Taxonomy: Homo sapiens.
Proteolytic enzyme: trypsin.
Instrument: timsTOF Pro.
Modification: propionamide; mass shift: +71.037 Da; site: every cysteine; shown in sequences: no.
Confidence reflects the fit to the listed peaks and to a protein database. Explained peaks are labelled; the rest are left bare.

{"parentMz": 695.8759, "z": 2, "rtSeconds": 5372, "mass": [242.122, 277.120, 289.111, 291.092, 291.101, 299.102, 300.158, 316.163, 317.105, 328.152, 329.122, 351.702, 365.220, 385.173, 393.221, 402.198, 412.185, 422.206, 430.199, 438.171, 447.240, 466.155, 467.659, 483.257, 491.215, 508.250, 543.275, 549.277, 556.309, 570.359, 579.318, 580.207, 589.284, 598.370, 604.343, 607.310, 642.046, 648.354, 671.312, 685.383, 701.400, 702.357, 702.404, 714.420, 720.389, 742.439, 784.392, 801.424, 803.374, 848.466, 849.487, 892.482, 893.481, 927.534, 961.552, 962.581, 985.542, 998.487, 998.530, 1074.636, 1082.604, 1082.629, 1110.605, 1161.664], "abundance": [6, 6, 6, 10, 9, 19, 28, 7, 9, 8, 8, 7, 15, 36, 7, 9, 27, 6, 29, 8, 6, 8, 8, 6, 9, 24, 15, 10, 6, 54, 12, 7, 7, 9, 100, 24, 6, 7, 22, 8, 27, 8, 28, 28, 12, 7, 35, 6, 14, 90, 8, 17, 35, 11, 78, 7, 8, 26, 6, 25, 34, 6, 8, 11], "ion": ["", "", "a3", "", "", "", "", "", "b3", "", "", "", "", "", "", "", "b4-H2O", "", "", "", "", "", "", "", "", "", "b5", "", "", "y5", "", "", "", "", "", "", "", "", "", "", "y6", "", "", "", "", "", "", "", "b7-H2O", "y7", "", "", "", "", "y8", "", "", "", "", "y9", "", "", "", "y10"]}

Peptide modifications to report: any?
No modifications to list.

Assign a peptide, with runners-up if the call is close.
DNSLLFMPNVLK, 99%

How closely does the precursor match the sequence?
The theoretical value, m/z 695.8736, yields a relative error of +3.3 ppm.